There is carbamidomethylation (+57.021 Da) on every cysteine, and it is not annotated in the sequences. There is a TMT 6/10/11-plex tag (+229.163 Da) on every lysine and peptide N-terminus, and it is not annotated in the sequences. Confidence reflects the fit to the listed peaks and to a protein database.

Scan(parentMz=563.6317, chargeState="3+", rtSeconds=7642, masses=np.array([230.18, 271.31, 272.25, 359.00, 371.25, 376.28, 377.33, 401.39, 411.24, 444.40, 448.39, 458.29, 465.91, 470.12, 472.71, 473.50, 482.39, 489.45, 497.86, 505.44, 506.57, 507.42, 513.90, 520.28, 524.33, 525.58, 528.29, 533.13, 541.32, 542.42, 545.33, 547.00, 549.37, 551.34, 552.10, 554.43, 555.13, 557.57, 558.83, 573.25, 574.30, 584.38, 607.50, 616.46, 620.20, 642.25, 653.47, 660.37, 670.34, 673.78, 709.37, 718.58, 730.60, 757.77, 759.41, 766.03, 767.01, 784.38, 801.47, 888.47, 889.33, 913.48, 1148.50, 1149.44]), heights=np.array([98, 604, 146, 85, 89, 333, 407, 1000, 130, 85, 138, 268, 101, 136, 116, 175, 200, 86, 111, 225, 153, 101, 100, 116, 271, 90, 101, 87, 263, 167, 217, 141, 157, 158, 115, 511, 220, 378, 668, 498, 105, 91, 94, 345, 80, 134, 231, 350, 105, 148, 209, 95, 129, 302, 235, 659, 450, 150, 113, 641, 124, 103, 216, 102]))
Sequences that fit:
1. LDDSVEMEIRPR (99%)
Calculated mass: 1687.8766 Da
Precursor error: -2.0 ppm
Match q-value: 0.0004
Source protein: Dolichyl-diphosphooligosaccharide--protein glycosyltransferase subunit 1 (Rpn1, P07153)
Protein's organism: Rattus norvegicus
Precursor neutral mass: 1687.873 Da
Specificity: one end was not made by the enzyme
Order not shown by the fragments: I9-R10
Annotated peaks: 271.31 y4++, 401.39 y6++, 411.24 y3-NH3 or y10+++, 458.29 b2, 465.91 y7++, 524.33 y4-NH3, 541.32 y4, 545.33 a3, 557.57 parent-H2O+++, 558.83 y9++, 573.25 b3, 574.30 b3 13C, 616.46 y10++, 660.37 b4, 670.34 y5, 673.78 y11++, 709.37 b10++, 757.77 b11++, 759.41 b5, 784.38 y6-NH3, 801.47 y6, 888.47 b6, 889.33 b6 13C, 913.48 y7-NH3, 1148.50 b8, 1149.44 b8 13C

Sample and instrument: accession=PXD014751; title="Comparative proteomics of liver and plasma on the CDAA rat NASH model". Species: Rattus norvegicus. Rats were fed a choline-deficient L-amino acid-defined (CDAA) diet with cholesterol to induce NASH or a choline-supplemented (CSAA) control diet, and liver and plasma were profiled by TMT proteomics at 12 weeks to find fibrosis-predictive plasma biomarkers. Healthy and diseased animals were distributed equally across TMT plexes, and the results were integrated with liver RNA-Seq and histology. Proteolytic enzyme: trypsin. Measured on Orbitrap Fusion Lumos (CID). Expect fragment mass errors of up to 0.5 m/z.